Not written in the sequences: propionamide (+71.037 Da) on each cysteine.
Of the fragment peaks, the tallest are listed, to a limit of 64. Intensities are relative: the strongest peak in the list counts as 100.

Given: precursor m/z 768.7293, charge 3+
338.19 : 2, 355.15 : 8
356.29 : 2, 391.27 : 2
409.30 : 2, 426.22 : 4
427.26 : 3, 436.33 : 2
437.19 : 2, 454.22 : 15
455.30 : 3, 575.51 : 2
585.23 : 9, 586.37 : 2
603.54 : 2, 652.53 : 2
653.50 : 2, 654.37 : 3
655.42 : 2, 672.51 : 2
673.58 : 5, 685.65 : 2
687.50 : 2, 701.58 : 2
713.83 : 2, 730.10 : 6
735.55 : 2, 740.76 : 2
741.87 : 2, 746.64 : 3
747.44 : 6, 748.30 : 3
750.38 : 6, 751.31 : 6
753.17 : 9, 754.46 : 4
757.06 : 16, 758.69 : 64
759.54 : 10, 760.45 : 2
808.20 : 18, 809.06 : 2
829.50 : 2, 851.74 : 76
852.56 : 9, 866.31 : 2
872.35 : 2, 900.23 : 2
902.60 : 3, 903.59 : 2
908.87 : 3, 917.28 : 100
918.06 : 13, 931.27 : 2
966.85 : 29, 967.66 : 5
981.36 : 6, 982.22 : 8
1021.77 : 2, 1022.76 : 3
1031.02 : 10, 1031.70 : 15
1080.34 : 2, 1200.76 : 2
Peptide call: ENEVMSVGLDTVNNVESLVKK - probable
Calculated mass: 2303.1679 Da
Precursor error: -0.8 ppm
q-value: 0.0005
Neutral mass: 2303.166 Da
Stretches of unproven order: E1-N2, D10-K21
Interpreted peaks: b3-H2O = 355.15, b4-H2O = 454.22, b4-H2O+i = 455.30, b5-H2O = 585.23, b5-H2O+i = 586.37, y12^2 = 673.58, y13^2 = 730.10, y14^2 = 758.69, y15^2 = 808.20, y16^2 = 851.74, y17^2 = 917.28, y18^2 = 966.85, y19^2 = 1031.02

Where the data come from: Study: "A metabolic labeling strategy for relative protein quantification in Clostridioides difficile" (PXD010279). This one is from Clostridioides difficile 630. Recorded for this sample: strain: 630Δerm; material: cells; extract: cytosolic protein fraction; medium: brain heart infusion (BHI) complex medium; time: late exponential phase; internal standard: 15N-labelled cells grown on 15N-CDCM. Digested with trypsin. Mass spectrometer LTQ Orbitrap Velos, fragmentation CID. Fragment m/z values are accurate only to about 0.5.